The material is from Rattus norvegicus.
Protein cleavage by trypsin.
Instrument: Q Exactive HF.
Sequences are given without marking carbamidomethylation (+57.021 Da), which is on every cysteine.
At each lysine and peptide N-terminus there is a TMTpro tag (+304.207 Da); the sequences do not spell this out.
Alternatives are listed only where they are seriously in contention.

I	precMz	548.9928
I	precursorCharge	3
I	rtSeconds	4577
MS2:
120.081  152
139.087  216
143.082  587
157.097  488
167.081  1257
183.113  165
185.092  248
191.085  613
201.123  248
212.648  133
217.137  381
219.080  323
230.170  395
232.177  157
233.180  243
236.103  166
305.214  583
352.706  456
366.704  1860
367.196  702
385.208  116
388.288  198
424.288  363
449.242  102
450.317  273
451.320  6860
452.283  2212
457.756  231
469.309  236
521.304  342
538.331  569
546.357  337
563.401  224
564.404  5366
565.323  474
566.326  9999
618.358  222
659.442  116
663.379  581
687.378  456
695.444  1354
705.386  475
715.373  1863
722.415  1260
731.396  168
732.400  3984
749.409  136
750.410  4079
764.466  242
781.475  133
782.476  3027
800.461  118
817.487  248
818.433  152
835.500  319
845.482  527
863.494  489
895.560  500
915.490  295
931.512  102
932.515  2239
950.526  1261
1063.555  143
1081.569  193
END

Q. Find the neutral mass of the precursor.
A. 1643.957 Da; that is (m/z − 1.00728) times 3.

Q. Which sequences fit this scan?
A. FNPSISMIK
Confidence: 99%

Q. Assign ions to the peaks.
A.
451.320  y1
564.404  y2
695.444  y3
782.476  y4
895.560  y5
452.283  b1
566.326  b2
663.379  b3
750.410  b4
863.494  b5
950.526  b6
1081.569  b7
764.466  y4-H2O
732.400  b4-H2O
845.482  b5-H2O
932.515  b6-H2O
1063.555  b7-H2O
424.288  a1
538.331  a2
722.415  a4
835.500  a5
157.097  internal-PS-CO
167.081  internal-PS-H2O
183.113  internal-SI-H2O
185.092  internal-PS
191.085  internal-SM-CO
201.123  internal-SI
219.080  internal-SM
385.208  internal-PSIS
120.081  immonium F
305.214  tag ion